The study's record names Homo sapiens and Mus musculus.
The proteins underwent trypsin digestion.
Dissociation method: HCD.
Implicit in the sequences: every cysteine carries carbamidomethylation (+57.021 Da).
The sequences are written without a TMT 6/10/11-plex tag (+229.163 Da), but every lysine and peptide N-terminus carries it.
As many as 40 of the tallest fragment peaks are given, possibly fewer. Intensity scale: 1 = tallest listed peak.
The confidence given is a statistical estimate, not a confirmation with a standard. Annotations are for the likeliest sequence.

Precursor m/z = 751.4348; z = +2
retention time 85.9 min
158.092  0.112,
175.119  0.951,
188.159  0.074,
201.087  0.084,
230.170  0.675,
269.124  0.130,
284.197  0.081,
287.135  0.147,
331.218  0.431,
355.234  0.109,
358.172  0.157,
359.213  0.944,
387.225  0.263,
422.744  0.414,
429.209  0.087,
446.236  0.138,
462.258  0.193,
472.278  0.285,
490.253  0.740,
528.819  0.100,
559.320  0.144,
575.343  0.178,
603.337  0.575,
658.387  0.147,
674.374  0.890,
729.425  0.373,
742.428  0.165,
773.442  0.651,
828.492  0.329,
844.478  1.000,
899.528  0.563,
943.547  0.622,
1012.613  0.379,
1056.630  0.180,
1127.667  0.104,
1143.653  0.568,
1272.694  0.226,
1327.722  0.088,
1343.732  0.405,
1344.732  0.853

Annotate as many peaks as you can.
- 158.092: y1-NH3
- 175.119: y1
- 201.087: AE internal
- 230.170: whole tag
- 284.197: LAV internal
- 287.135: y2-NH3
- 331.218: a1
- 355.234: LAVA internal
- 358.172: y3-NH3
- 359.213: b1
- 429.209: y4-NH3
- 446.236: y4
- 462.258: a2
- 490.253: b2
- 559.320: y5
- 575.343: a3
- 603.337: b3
- 658.387: y6
- 674.374: b4
- 729.425: y7
- 742.428: precursor-H2O++
- 773.442: b5
- 828.492: y8
- 844.478: b6
- 899.528: y9
- 943.547: b7
- 1012.613: y10
- 1056.630: b8
- 1127.667: b9
- 1143.653: y11

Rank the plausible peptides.
EMLAVAVLAAER
Probability: 0.99

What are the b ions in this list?
b1, b2, b3, b4, b5, b6, b7, b8 and b9.